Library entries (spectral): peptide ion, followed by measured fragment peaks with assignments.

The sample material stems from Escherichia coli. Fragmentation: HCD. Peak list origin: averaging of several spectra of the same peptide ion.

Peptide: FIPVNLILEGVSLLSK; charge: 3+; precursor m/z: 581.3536
mz=102.055 ab=12 assignment=Imm-E, mz=110.071 ab=13, mz=120.081 ab=100 assignment=Imm-F, mz=129.102 ab=23 assignment=y1-H2O, mz=130.086 ab=10 assignment=y1-NH3
mz=147.113 ab=21 assignment=y1, mz=169.134 ab=40 assignment=int(PV-CO), mz=173.129 ab=11, mz=175.119 ab=19, mz=197.129 ab=30 assignment=int(PV)
mz=199.181 ab=9, mz=200.139 ab=11 assignment=int(NL-CO), mz=215.139 ab=10 assignment=int(LE-CO), mz=228.134 ab=14 assignment=int(NL), mz=233.165 ab=84 assignment=a2
mz=234.146 ab=32 assignment=y2, mz=243.134 ab=11 assignment=int(LE), mz=244.130 ab=11 assignment=int(GVS), mz=246.156 ab=9, mz=261.160 ab=13 assignment=b2
mz=300.156 ab=10 assignment=int(LEG), mz=303.129 ab=9, mz=311.172 ab=100 assignment=int(PVN), mz=317.145 ab=15, mz=319.176 ab=12
mz=347.231 ab=20 assignment=y3, mz=352.206 ab=14, mz=355.162 ab=10, mz=396.261 ab=30, mz=399.262 ab=12
mz=452.746 ab=11, mz=460.314 ab=13 assignment=y4, mz=519.288 ab=14, mz=547.346 ab=27 assignment=y5, mz=571.324 ab=17 assignment=b5
mz=666.357 ab=11, mz=684.411 ab=13 assignment=b6, mz=703.434 ab=28 assignment=y7, mz=832.476 ab=17 assignment=y8, mz=945.561 ab=17 assignment=y9
Certainty: high, 99%

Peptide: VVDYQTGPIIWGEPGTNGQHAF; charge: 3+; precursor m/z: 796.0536
mz=130.065 ab=30, mz=132.081 ab=14, mz=136.076 ab=9 assignment=Imm-Y, mz=159.092 ab=92 assignment=Imm-W, mz=171.149 ab=23 assignment=a2
mz=183.149 ab=13, mz=199.145 ab=14 assignment=b2, mz=215.139 ab=14, mz=227.082 ab=12, mz=243.134 ab=18
mz=244.109 ab=21 assignment=int(WG), mz=251.103 ab=10, mz=300.169 ab=9 assignment=int(IW), mz=314.171 ab=16 assignment=b3, mz=341.156 ab=8
mz=346.659 ab=18, mz=356.122 ab=15, mz=373.148 ab=13 assignment=int(WGE), mz=374.185 ab=20 assignment=y3, mz=382.178 ab=12
mz=455.712 ab=8 assignment=y9-H2O++, mz=464.717 ab=45 assignment=y9++, mz=555.251 ab=13 assignment=int(PGTNGQ), mz=559.261 ab=12 assignment=y5, mz=594.271 ab=17
mz=605.300 ab=10, mz=673.306 ab=8 assignment=y6, mz=692.312 ab=18, mz=707.357 ab=13, mz=745.349 ab=9 assignment=b7-H2O
mz=763.354 ab=27, mz=831.375 ab=16 assignment=y8, mz=910.416 ab=10 assignment=y9-H2O, mz=911.408 ab=11 assignment=y9-NH3, mz=928.427 ab=100 assignment=y9
mz=973.498 ab=14 assignment=b9, mz=1086.582 ab=9 assignment=b10, mz=1114.492 ab=19 assignment=y11, mz=1209.621 ab=11, mz=1300.567 ab=8 assignment=y12
Certainty: high, 99%